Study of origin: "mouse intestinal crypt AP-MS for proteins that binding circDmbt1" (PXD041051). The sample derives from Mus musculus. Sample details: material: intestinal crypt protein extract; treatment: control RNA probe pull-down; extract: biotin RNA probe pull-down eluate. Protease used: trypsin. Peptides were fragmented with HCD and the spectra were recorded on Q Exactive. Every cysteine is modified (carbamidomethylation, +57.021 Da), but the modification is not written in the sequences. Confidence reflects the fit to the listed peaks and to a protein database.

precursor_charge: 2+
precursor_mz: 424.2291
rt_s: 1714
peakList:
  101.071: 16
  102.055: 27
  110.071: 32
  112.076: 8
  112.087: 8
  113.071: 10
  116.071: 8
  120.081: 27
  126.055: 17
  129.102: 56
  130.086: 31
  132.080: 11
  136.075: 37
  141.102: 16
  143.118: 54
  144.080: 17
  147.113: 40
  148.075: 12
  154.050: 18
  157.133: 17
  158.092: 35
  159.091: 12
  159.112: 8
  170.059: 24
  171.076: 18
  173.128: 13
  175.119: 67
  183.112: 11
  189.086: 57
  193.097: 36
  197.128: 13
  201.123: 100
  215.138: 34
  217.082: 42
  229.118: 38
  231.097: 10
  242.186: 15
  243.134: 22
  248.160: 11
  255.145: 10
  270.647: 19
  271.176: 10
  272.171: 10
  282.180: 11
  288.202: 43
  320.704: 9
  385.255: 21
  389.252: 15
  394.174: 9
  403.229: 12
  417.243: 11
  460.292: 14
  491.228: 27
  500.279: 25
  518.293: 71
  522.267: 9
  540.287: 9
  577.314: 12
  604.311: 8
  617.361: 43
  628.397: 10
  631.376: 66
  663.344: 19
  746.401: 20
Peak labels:
175.119 y1 +R
288.202 y2 +L
417.243 y3 +E
518.293 y4 +T
631.376 y5 +I
217.082 b2 +SE
158.092 y1-NH3
271.176 y2-NH3
500.279 y4-H2O
189.086 a2
102.055 imm(E)
112.087 imm(R-NH3)
Sequence: SEITELR
How sure: low
Lower-ranked matches: TDIEITR - very low
The evidence is split between these peptides.
Precursor neutral mass: 846.444 Da